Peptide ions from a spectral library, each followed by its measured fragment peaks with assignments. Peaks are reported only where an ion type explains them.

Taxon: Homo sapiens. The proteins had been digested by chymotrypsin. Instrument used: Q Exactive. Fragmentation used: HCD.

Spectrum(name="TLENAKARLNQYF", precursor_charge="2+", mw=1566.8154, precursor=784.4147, mz_values=np.array([120.081, 136.075, 166.086, 186.088, 187.144, 215.139, 216.098, 226.082, 243.108, 243.134, 244.092, 292.130, 297.119, 315.129, 326.171, 329.149, 344.181, 357.176, 406.171, 439.197, 457.205, 458.223, 501.267, 511.250, 512.232, 529.261, 556.314, 604.316, 611.832, 612.827, 620.344, 668.342, 668.841, 677.349, 692.869, 693.365, 701.875, 702.377, 728.394, 733.891, 775.413, 840.438, 884.497, 894.444, 911.473, 969.589, 997.576, 1022.546, 1039.568, 1093.587, 1094.591, 1110.604, 1111.613, 1207.622, 1222.652, 1224.650, 1239.679, 1336.670, 1353.693]), intensity_values=np.array([0.07, 0.20, 0.11, 0.03, 1.00, 0.54, 0.03, 0.05, 0.07, 0.04, 0.07, 0.03, 0.03, 0.05, 0.04, 0.15, 0.13, 0.03, 0.04, 0.05, 0.03, 0.07, 0.03, 0.04, 0.03, 0.12, 0.09, 0.04, 0.08, 0.14, 0.21, 0.06, 0.08, 0.20, 0.03, 0.07, 0.12, 0.13, 0.05, 0.06, 0.05, 0.14, 0.07, 0.03, 0.35, 0.03, 0.07, 0.03, 0.34, 0.03, 0.04, 0.20, 0.21, 0.09, 0.03, 0.23, 0.08, 0.10, 0.25]), annotation=["imm. F", "imm. Y", "y1", "int NA", "a2", "b2", "int EN-CO", "int EN-H2O", "int NQ", "int LE", "int EN", "int QY", "int ENA-H2O", "int ENA", "b3-H2O", "y2", "b3", "int LEN", "int NQY", "y3-H2O", "y3", "b4", "a5", "b5-H2O", "b5-NH3", "b5", "b10^2", "y10-NH3^2", "b11-NH3^2", "y10^2", "b11^2", "y11-H2O^2", "y11-NH3^2", "y11^2", "b12-H2O^2", "b12-NH3^2", "b12^2", "b12^2 13C", "b7", "y12^2", "prec-H2O^2", "y6", "b8", "y7-NH3", "y7", "a9", "b9", "y8-NH3", "y8", "y9-NH3", "b10-NH3", "y9", "b10", "y10-NH3", "b11-NH3", "y10", "b11", "y11-NH3", "y11"])
Posterior probability: 0.99

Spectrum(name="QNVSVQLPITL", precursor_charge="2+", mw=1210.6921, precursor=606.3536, mz_values=np.array([132.102, 215.139, 233.149, 243.109, 294.181, 297.156, 312.192, 315.166, 342.178, 425.276, 443.287, 510.267, 528.274, 638.324, 656.333, 751.410, 752.400, 769.421]), intensity_values=np.array([0.20, 0.34, 1.00, 0.11, 0.18, 0.17, 0.52, 0.12, 0.22, 0.17, 0.44, 0.13, 0.11, 0.18, 0.24, 0.37, 0.41, 0.37]), annotation=["y1", "y2-H2O", "y2", "b2", "int PIT-H2O", "int SVQ-H2O", "int PIT", "int SVQ", "b3", "y4-H2O", "y4", "b5-H2O", "b5", "b6-H2O", "b6", "b7-H2O", "b7-NH3", "b7"])
Posterior probability: 0.99

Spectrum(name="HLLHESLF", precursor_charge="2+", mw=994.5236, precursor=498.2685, mz_values=np.array([120.081, 166.086, 223.155, 251.150, 279.170, 315.671, 346.224, 350.182, 359.187, 364.234, 380.192, 406.724, 415.730, 467.223, 473.298, 501.293, 630.336, 632.301, 699.354, 717.367, 812.433]), intensity_values=np.array([0.55, 0.34, 0.15, 0.42, 0.11, 0.43, 0.07, 0.73, 1.00, 0.10, 0.07, 0.11, 0.06, 0.07, 0.05, 0.14, 0.07, 0.04, 0.17, 0.18, 0.05]), annotation=["imm. F", "y1", "a2", "b2", "y2", "b5^2", "b3-H2O", "b6-H2O^2", "b6^2", "b3", "int LHE", "b7-H2O^2", "b7^2", "int LHES", "a4", "b4", "b5", "y5", "b6-H2O", "b6", "b7-H2O"])
Posterior probability: 0.99

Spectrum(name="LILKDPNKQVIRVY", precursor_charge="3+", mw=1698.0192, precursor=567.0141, mz_values=np.array([136.076, 182.081, 199.180, 200.139, 212.103, 227.175, 228.134, 242.186, 243.146, 244.129, 340.198, 340.258, 357.213, 437.251, 453.282, 455.225, 470.299, 491.625, 510.304, 516.814, 517.305, 525.819, 529.318, 529.653, 550.329, 558.830, 561.342, 565.369, 583.383, 607.830, 616.343, 649.402, 671.878, 680.390, 728.419, 736.932, 760.437, 777.461, 793.474, 905.556, 922.574, 1019.594, 1099.631, 1116.652, 1231.676]), intensity_values=np.array([0.06, 0.06, 1.00, 0.02, 0.09, 0.40, 0.03, 0.17, 0.03, 0.06, 0.10, 0.03, 0.23, 0.10, 0.08, 0.04, 0.07, 0.03, 0.05, 0.03, 0.02, 0.03, 0.02, 0.03, 0.33, 0.53, 0.04, 0.04, 0.31, 0.06, 0.15, 0.45, 0.06, 0.26, 0.14, 0.70, 0.06, 0.44, 0.13, 0.11, 0.03, 0.04, 0.03, 0.26, 0.08]), annotation=["imm. Y", "y1", "a2", "int QV-CO", "int PN", "b2", "int QV", "int LK", "int NK", "int KD", "int PNK", "b3", "int LKD", "y3", "y7^2", "int KDPN", "int ILKD", "y12^3", "y8^2", "b9-H2O^2", "b9-NH3^2", "b9^2", "y13^3", "y13^3 13C", "y4", "y9^2", "prec-NH3^3", "b5-H2O", "b5", "y10-NH3^2", "y10^2", "y5", "y11-NH3^2", "y11^2", "y12-NH3^2", "y12^2", "y6-NH3", "y6", "y13^2", "y7", "b8", "y8", "y9-NH3", "y9", "y10"])
Posterior probability: 0.99